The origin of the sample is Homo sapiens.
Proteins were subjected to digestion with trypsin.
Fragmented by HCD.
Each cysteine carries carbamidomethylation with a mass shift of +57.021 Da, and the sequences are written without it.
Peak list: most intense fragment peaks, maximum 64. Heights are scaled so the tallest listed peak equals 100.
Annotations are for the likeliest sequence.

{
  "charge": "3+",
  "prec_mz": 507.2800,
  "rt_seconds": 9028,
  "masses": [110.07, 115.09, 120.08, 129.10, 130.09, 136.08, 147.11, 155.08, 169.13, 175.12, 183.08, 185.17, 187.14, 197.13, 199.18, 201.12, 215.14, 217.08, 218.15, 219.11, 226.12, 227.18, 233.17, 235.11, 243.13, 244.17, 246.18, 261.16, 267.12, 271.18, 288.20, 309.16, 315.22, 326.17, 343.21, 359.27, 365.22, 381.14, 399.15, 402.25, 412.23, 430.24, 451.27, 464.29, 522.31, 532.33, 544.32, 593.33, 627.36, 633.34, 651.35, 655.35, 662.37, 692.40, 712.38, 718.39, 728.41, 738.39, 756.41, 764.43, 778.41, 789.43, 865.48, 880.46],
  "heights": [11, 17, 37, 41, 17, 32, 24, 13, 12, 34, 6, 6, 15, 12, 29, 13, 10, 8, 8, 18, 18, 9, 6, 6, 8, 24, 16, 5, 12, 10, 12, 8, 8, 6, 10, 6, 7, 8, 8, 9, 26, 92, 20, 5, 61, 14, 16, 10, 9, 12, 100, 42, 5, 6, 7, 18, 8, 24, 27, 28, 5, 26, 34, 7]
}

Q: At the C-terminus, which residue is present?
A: R, that is, arginine.

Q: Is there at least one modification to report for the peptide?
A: The answer is no.

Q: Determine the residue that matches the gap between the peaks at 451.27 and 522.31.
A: gap=71.04; residue=alanine (A); residue mass=71.04

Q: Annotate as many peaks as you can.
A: 136.08 Y immonium, 175.12 y_1, 187.14 internal TL-28, 197.13 internal TL-18, 215.14 internal TL, 226.12 internal PQ, 235.11 internal AY, 243.13 internal LE, 271.18 y_2-17, 288.20 y_2, 315.22 a_3, 343.21 b_3, 402.25 a_4, 412.23 b_4-18, 430.24 b_4, 451.27 y_3, 522.31 y_4, 627.36 a_6, 633.34 y_5-18, 651.35 y_5, 655.35 b_6, 728.41 a_7, 738.39 b_7-18, 756.41 b_7, 764.43 y_6, 865.48 y_7

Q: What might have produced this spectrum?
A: RSVSPQTLEAYIR - 99%

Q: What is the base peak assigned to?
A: Peak m/z 651.35 -> y_5: the last 5 residues (EAYIR), charge 1+.

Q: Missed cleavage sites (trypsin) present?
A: 1 found, after R1.